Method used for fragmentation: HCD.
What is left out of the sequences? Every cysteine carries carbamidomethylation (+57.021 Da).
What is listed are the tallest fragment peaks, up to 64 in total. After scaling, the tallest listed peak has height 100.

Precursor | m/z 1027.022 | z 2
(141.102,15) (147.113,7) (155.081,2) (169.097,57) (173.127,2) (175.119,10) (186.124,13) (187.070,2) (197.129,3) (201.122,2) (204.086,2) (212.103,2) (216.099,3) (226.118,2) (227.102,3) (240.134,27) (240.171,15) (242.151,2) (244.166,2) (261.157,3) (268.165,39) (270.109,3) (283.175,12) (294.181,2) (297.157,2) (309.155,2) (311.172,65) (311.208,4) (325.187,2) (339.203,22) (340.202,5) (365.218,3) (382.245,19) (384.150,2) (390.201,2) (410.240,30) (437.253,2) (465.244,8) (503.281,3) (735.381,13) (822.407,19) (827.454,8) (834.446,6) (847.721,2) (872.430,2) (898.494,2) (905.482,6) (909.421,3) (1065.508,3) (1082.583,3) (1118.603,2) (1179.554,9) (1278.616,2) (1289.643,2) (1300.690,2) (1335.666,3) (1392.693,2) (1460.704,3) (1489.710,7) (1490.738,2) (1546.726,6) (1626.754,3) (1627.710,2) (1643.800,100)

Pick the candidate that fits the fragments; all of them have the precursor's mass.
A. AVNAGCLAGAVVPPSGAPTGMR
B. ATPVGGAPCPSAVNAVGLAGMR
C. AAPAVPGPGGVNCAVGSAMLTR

Best fit: C
Matching b and y ions: 1 for A, 1 for B and 16 for C.

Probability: 98%
Matched peaks: y1 +R (175.119); y7 (735.381); y8 +V (834.446); y9 +A (905.482); y10 +C (1065.508); y11 +N (1179.554); y12 +V (1278.616); y13 +G (1335.666); y14 +G (1392.693); y15 +P (1489.710); y16 +G (1546.726); y17 +P (1643.800); y17 2+ (822.407); b3 +AAP (240.134); b4 +A (311.172); b5 +V (410.240); y17-NH3 (1626.754); a4 (283.175); a5 (382.245); int AP-CO (141.102); int PG (155.081); int AP (169.097); int VP (197.129); int GPG (212.103); int GSA (216.099); int PAV (268.165); int PGPG (309.155); int AVPG (325.187); int APAV (339.203); int PAVP (365.218); int PGPGGV (465.244)